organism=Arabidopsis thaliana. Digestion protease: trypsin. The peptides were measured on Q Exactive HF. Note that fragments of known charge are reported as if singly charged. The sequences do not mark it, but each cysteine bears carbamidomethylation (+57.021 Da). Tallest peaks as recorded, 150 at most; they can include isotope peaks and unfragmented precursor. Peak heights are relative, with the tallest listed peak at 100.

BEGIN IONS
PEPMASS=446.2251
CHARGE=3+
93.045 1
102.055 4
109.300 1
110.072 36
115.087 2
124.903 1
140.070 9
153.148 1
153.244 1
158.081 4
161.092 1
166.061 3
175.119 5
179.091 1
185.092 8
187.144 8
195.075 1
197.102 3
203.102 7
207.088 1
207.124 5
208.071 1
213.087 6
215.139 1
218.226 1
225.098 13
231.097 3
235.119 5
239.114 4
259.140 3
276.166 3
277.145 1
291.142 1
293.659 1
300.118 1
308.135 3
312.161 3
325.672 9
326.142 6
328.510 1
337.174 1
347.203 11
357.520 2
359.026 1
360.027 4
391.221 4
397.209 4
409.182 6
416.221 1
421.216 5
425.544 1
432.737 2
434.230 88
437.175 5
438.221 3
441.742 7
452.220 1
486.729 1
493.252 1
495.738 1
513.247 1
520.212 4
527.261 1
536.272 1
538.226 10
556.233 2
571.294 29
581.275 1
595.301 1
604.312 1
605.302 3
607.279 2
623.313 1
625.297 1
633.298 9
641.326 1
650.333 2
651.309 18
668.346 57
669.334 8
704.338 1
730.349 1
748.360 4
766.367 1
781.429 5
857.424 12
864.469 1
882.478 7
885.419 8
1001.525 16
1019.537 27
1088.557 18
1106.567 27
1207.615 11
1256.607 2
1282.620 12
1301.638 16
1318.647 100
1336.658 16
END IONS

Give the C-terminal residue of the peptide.
Arginine, R.

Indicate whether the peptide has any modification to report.
Nope.

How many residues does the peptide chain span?
Residue count: 12.

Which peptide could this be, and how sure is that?
1) ETSHTLPHSATR	99%

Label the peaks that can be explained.
ion	m/z
a(1)	102.055
imm(H)	110.072
y(1)	175.119
internal TL-CO	187.144
internal SH-CO	197.102
a(2)	203.102
internal SH-H2O	207.088
internal PH-CO	207.124
b(2)-H2O	213.087
internal TL	215.139
internal SH	225.098
b(2)	231.097
internal PH	235.119
internal HT	239.114
y(2)-NH3	259.140
y(2)	276.166
y(5)-H2O++	277.145
b(3)-H2O	300.118
y(6)-H2O++	325.672
y(3)	347.203
y(7)++	391.221
y(4)-H2O	416.221
y(8)-H2O++	432.737
y(4)	434.230
b(4)-H2O	437.175
y(8)++	441.742
b(8)++	452.220
b(9)-H2O++	486.729
b(9)++	495.738
b(5)-H2O	538.226
b(5)	556.233
y(5)	571.294
y(11)-H2O++	595.301
y(11)++	604.312
y(6)-H2O	650.333
b(6)-H2O	651.309
y(6)	668.346
b(7)-H2O	748.360
b(7)	766.367
y(7)	781.429
y(8)-H2O	864.469
y(8)	882.478
b(8)-H2O	885.419
y(9)-H2O	1001.525
y(9)	1019.537
y(10)-H2O	1088.557
y(10)	1106.567
y(11)	1207.615
prec	1336.658

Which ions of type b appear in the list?
b2, b5, b7, b8 and b9.

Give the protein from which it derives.
Phenylalanine ammonia-lyase 1 (PAL1, P35510), residues 155 to 166.

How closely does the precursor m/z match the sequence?
Theoretical m/z 446.2250; mass error +0.3 ppm.

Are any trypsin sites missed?
The peptide contains none.